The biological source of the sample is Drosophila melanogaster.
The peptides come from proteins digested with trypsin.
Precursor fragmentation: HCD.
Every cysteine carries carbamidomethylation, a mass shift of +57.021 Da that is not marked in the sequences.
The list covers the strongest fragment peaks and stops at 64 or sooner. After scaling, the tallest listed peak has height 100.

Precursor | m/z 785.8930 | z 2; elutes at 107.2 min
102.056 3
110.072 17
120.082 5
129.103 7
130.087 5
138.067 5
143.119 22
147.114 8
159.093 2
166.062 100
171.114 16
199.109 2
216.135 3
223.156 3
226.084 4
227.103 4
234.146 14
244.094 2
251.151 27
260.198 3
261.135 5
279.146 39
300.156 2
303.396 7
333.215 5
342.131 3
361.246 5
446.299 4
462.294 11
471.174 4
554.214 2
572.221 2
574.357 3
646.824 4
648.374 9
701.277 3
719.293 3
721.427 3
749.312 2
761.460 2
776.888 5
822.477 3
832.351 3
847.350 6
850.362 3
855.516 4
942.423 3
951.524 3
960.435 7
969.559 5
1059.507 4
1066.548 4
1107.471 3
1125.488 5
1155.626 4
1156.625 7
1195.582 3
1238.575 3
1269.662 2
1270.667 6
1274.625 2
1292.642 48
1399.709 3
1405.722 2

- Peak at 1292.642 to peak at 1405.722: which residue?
  That is a gap of 113.080, so it matches leucine or isoleucine (L/I) (residue mass 113.084).

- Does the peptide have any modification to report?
  Yes; formylation on the N-terminus.

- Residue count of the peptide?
  Peptide length = 13 residues.

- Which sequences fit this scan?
  - (fo)-HLPEDETFQLVSK (fairly confident, 85%)
- something unlisted (doubtful, 15%)

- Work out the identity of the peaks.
  102.056 immonium E; 110.072 immonium H; 120.082 immonium F; 129.103 y1-H2O; 130.087 y1-NH3; 138.067 a1; 147.114 y1; 166.062 b1; 199.109 internal-PE-CO; 216.135 y2-H2O; 227.103 internal-PE; 234.146 y2; 251.151 a2; 261.135 b2-H2O; 279.146 b2; 333.215 y3; 342.131 internal-PED; 446.299 y4; 471.174 internal-PEDE; 572.221 internal-PEDET; 574.357 y5; 646.824 y11++; 719.293 internal-PEDETF; 721.427 y6; 749.312 b6; 776.888 prec-H2O++; 822.477 y7; 832.351 b7-H2O; 850.362 b7; 951.524 y8; 1066.548 y9; 1107.471 b9-H2O; 1125.488 b9; 1195.582 y10; 1238.575 b10; 1274.625 y11-H2O; 1292.642 y11; 1405.722 y12

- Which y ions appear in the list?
  y1, y2, y3, y4, y5, y6, y7, y8, y9, y10, y11 and y12.

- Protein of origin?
  Probable citrate synthase, mitochondrial (Cs1, Q9W401), residues 368 to 380 (shared; other genes: 1).

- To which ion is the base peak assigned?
  m/z 166.062 is b1: the first residue (H), charge 1+.

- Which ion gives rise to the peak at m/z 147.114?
  You are looking at y1 at m/z 147.114, which corresponds to the last residue (K), charge 1+.